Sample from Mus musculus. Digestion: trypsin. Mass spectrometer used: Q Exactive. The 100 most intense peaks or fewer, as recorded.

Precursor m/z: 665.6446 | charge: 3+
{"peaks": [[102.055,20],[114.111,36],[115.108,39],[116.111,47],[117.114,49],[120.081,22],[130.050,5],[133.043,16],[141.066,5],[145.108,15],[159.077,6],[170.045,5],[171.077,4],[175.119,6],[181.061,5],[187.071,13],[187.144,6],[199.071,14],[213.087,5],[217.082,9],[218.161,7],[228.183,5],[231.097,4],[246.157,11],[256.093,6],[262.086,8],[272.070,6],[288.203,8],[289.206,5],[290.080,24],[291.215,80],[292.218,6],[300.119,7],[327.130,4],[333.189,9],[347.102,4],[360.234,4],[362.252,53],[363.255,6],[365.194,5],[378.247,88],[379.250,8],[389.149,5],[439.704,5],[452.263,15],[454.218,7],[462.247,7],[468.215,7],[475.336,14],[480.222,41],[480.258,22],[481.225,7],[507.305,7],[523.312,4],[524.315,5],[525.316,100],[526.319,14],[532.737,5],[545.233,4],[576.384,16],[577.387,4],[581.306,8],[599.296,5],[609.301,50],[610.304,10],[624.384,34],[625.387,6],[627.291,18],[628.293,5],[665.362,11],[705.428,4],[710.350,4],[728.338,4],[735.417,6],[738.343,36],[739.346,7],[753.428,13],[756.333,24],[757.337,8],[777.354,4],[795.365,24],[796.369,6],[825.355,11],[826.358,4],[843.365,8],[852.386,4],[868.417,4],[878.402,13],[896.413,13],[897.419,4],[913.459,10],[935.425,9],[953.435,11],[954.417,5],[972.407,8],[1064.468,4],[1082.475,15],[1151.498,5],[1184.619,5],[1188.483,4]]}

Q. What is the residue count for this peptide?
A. The peptide is 15 residues long.

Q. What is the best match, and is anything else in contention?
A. [+144.1021]-TSFEEGTGEC[+57.0215]EVFSK[+144.1021]
Match confidence: 0.99

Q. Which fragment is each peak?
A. 102.055 -> immonium E; 114.111 -> reporter ion; 115.108 -> reporter ion; 116.111 -> reporter ion; 117.114 -> reporter ion; 120.081 -> immonium F; 133.043 -> immonium C(cam); 141.066 -> GT-18 internal; 145.108 -> tag ion; 159.077 -> GT internal; 187.071 -> EG internal; 218.161 -> a1; 246.157 -> b1; 262.086 -> EC[+57.0215]-28 internal; 272.070 -> EC[+57.0215]-18 internal; 290.080 -> EC[+57.0215] internal; 291.215 -> y1; 292.218 -> y1 isotope; 333.189 -> b2; 347.102 -> GEC[+57.0215] internal; 360.234 -> y2-18; 378.247 -> y2; 379.250 -> y2 isotope; 389.149 -> C[+57.0215]EV internal; 452.263 -> a3; 462.247 -> b3-18; 480.258 -> b3; 507.305 -> y3-18; 525.316 -> y3; 526.319 -> y3 isotope; 581.306 -> a4; 609.301 -> b4; 610.304 -> b4 isotope; 624.384 -> y4; 625.387 -> y4 isotope; 710.350 -> a5; 735.417 -> y5-18; 738.343 -> b5; 739.346 -> b5 isotope; 753.428 -> y5; 777.354 -> b6-18; 795.365 -> b6; 796.369 -> b6 isotope; 868.417 -> a7; 878.402 -> b7-18; 896.413 -> b7; 897.419 -> b7 isotope; 913.459 -> y6; 935.425 -> b8-18; 953.435 -> b8; 1064.468 -> b9-18; 1082.475 -> b9